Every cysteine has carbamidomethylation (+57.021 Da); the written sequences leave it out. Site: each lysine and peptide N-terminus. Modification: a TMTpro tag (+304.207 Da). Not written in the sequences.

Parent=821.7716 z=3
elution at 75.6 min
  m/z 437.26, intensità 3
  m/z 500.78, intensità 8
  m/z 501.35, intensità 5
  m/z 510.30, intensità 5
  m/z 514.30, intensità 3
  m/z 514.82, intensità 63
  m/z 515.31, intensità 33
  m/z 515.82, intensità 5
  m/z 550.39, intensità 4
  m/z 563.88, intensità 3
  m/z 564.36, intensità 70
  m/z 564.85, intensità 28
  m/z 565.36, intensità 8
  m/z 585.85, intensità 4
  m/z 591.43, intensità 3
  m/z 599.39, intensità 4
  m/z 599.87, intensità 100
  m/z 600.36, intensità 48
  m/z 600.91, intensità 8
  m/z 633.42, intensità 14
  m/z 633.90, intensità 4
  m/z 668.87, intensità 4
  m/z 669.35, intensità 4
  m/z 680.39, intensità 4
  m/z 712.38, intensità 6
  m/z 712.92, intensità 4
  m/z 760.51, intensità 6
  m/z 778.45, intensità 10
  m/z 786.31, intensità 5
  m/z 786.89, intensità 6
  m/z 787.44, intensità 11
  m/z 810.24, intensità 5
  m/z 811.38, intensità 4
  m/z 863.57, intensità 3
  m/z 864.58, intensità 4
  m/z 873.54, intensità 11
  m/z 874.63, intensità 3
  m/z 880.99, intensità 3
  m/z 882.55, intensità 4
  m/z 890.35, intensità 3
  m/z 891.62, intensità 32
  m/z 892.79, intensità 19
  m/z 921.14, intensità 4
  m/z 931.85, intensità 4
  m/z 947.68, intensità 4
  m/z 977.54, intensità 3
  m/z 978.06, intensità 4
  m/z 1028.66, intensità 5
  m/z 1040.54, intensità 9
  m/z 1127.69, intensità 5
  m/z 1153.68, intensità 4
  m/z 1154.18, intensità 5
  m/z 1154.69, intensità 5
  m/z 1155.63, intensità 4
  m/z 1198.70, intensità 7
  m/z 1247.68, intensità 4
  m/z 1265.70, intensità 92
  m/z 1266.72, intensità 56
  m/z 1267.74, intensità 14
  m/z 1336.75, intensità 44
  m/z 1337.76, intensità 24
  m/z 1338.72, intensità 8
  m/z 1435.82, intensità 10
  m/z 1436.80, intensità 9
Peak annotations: [(510.30, "y4+"), (680.39, "y6+ +AV"), (882.55, "y8+ +AM"), (1040.54, "y10+ +GT"), (1265.70, "y12+ +PQ"), (633.42, "y12++"), (1336.75, "y13+ +A"), (668.87, "y13++"), (1435.82, "y14+ +V"), (786.89, "y15++ +H"), (778.45, "b5+"), (891.62, "b6+ +L"), (1028.66, "b7+ +H"), (514.82, "b7++"), (1127.69, "b8+ +V"), (564.36, "b8++"), (1198.70, "b9+ +A"), (599.87, "b9++"), (712.38, "b11++ +PQ"), (977.54, "b17++"), (864.58, "y8-H2O+"), (1247.68, "y12-H2O+"), (760.51, "b5-H2O+"), (873.54, "b6-H2O+"), (863.57, "a6+"), (874.63, "b6-H2O+ M+1"), (1266.72, "y12+ M+1"), (1337.76, "y13+ M+1"), (1436.80, "y14+ M+1")]
Candidate: AEATTLHVAPQGTAMAVSTFR [firm, 99%]
Formula: C101[13C]7H176N28[15N]2O33S; Calculated monoisotopic mass: 2462.2912 Da; Error: +0.7 ppm; Intensity explained: 68%; Bonds covered: 9 of 20

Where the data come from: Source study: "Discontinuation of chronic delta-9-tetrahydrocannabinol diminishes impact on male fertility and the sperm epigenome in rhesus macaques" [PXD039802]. The sample was prepared from Macaca mulatta. The sample: run type: fraction series; material: seminal fluid; mixed conditions: pre-THC, moderate THC, heavy THC and post-discontinuation samples plus pooled reference. The proteins were cleaved with trypsin. Mass spectrometer used: Orbitrap Fusion. The fragment scans are low resolution (about ±0.5 m/z).